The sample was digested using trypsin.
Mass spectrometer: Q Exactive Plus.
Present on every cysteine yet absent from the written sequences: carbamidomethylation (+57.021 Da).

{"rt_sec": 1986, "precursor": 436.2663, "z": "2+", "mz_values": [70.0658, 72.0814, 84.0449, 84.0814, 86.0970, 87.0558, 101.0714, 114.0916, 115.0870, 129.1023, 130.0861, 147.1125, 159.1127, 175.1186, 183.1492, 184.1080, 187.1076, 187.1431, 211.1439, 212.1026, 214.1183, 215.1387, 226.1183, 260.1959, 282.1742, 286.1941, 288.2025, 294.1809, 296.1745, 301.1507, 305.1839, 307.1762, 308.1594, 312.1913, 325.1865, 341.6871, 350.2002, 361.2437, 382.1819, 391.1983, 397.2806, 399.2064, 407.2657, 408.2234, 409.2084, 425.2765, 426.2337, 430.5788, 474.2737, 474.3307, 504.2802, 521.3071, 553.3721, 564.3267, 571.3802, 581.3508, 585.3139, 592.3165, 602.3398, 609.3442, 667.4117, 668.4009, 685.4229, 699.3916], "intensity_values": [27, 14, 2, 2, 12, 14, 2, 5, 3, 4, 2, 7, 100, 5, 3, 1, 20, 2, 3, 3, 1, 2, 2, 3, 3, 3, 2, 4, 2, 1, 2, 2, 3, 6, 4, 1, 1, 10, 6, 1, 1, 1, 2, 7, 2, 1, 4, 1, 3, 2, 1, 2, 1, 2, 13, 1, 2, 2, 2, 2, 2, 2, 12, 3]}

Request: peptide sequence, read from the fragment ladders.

The precursor at m/z 436.2663, charge 2+, has a neutral mass of 870.518 Da.

The y-ion series, read from the C-terminus, with a start of 19.018 (water plus a proton):
y1 147.1125: +128.0947 = K
y2 260.1959: +113.0834 = L/I
y3 361.2437: +101.0478 = T
y4 474.3307: +113.0870 = L/I
y5 571.3802: +97.0495 = P
y6 685.4229: +114.0427 = N
Subtract the last y ion from the whole peptide (MH+): 186.10 = a gap (could be S + V, in either order)

We read the b series from the N-terminus, starting from a proton (1.007):
b2 187.1076: +186.1003 = a gap (could be S + V, in either order)
b3 301.1507: +114.0431 = N

Partial sequence: [186.1003 Da]NPLTLK. Read L as L or I.

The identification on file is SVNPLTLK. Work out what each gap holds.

186.1003 Da is SV, whose residues add up to 186.100.
The peptide's calculated mass is 870.517 Da.

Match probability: 0.99
Peak identities: Imm-P 70.0658, Imm-V 72.0814, Imm-K-NH3 84.0814, Imm-L/I 86.0970, Imm-N 87.0558, y1-H2O 129.1023, y1-NH3 130.0861, y1 147.1125, a2 159.1127, int. PL-CO 183.1492, int. NP-CO 184.1080, b2 187.1076, int. LT-CO 187.1431, int. PL 211.1439, int. NP 212.1026, int. VN 214.1183, int. LT 215.1387, y2 260.1959, y5++ 286.1941, int. PLT-H2O 294.1809, b3 301.1507, int. PLT 312.1913, int. NPL 325.1865, y3 361.2437, int. PLTL 425.2765, int. NPLT 426.2337, y4 474.3307, y5-H2O 553.3721, y5 571.3802, y6-H2O 667.4117, y6-NH3 668.4009, y6 685.4229